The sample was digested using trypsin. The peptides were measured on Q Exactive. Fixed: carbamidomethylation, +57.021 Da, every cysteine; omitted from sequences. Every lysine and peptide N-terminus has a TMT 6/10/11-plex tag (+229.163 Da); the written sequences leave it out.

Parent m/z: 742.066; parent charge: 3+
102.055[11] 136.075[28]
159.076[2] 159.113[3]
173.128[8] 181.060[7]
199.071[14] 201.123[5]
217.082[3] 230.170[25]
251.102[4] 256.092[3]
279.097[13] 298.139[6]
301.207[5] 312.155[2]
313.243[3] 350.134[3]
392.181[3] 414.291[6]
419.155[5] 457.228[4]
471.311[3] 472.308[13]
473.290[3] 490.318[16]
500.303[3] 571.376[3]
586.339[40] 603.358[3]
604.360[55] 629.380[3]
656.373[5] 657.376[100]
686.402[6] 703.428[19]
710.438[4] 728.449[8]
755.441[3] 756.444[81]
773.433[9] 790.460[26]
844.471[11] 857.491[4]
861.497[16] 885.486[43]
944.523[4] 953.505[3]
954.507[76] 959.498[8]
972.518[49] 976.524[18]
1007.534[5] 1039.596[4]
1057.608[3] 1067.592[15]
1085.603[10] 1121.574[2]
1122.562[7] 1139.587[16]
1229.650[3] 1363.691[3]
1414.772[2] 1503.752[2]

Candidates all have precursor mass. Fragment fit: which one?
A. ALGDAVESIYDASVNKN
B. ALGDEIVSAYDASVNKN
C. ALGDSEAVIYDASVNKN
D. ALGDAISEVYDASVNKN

A; ALGDAVESIYDASVNKN. b and y ion matches: 17 for A, 13 for B, 14 for C and 15 for D.

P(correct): 99%
Fragment ions:
  102.055 imm(E)
  136.075 imm(Y)
  159.076 internal AS
  173.128 internal SI-CO
  199.071 internal ES-H2O
  201.123 internal SI
  217.082 internal ES
  230.170 tag ion
  251.102 internal YD-CO
  279.097 internal YD
  301.207 b1
  350.134 internal YDA
  392.181 internal IYD
  414.291 b2
  471.311 b3
  472.308 y2-H2O
  473.290 y2-NH3
  490.318 y2
  571.376 internal VNK
  586.339 b4
  604.360 y3
  629.380 a5
  657.376 b5
  686.402 y4-NH3
  703.428 y4
  728.449 a6
  756.444 b6
  773.433 y5-NH3
  790.460 y5
  844.471 y6-NH3
  857.491 a7
  861.497 y6
  885.486 b7
  944.523 a8
  954.507 b8-H2O
  959.498 y7-NH3
  972.518 b8
  976.524 y7
  1057.608 a9
  1067.592 b9-H2O
  1085.603 b9
  1121.574 y8-H2O
  1122.562 y8-NH3
  1139.587 y8
  1363.691 b11
  1503.752 b13-H2O